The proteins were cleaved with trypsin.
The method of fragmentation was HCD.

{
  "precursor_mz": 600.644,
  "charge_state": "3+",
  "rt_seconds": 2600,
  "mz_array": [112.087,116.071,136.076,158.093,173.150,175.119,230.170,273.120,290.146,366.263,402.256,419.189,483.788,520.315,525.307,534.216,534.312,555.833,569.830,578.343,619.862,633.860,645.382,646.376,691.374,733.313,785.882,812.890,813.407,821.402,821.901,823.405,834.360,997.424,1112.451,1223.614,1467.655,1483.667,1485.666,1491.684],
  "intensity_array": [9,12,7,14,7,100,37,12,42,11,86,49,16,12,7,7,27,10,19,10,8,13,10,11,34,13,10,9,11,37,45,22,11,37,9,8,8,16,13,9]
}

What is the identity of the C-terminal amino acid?
Arginine, R.

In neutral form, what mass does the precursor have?
Computed: 1798.910 Da. Method: (m/z − 1.00728) × 3.

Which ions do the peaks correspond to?
175.119 (y1) | 402.256 (b3²⁺) | 419.189 (y3) | 290.146 (y2) | 230.170 (intact tag) | 997.424 (y8) | 691.374 (b8²⁺) | 534.312 (b5²⁺) | 569.830 (b6²⁺) | 483.788 (b4²⁺) | 158.093 (y1-NH3) | 733.313 (y6) | 633.860 (b7²⁺) | 273.120 (y2-NH3) | 834.360 (y7) | 813.407 (b10²⁺) | 112.087 (immonium R-NH3) | 1112.451 (y9) | 525.307 (b5-H2O²⁺) | 534.216 (y4) | 136.076 (immonium Y)

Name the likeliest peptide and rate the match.
[TMT6plex]-TK[TMT6plex]DYTAQDEDR (secure)

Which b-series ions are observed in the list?
b3, b4, b5, b6, b7, b8 and b10.

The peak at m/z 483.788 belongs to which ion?
The peak at m/z 483.788 is b4²⁺: the first 4 residues (TKDY), charge 2+.

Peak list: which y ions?
y1, y2, y3, y4, y6, y7, y8 and y9.